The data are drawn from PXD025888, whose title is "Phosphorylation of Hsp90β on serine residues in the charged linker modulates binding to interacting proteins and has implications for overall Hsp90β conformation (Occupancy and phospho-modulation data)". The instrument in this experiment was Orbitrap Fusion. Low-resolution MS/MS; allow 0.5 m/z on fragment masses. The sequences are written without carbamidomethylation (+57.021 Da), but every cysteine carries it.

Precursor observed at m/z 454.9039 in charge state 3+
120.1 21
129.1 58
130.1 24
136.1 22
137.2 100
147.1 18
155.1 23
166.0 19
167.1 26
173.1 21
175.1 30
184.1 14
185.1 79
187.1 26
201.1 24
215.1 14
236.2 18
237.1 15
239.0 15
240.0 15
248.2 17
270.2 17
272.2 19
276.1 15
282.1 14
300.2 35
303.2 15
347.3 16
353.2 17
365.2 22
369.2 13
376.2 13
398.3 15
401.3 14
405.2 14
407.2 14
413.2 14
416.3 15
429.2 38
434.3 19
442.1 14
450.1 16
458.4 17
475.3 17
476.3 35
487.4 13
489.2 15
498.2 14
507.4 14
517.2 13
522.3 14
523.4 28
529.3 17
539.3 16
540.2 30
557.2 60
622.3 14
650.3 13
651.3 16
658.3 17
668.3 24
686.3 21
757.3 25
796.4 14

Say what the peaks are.
- 185.1: y1
- 300.2: y2
- 429.2: y3
- 557.2: y4
- 686.3: y5
- 757.3: y6
- 236.2: b2
- 365.2: b3
- 167.1: y1-H2O
- 282.1: y2-H2O
- 540.2: y4-NH3

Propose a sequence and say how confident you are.
VK[+8.0142]ELQAEQEDR[+10.0083] (0.99)

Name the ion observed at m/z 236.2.
Ion b2 is the peak at m/z 236.2: the first 2 residues (VK), charge 1+.

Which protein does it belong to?
Vigilin (HDLBP, Q00341), residues 1038 to 1048.

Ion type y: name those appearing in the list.
y1, y2, y3, y4, y5 and y6.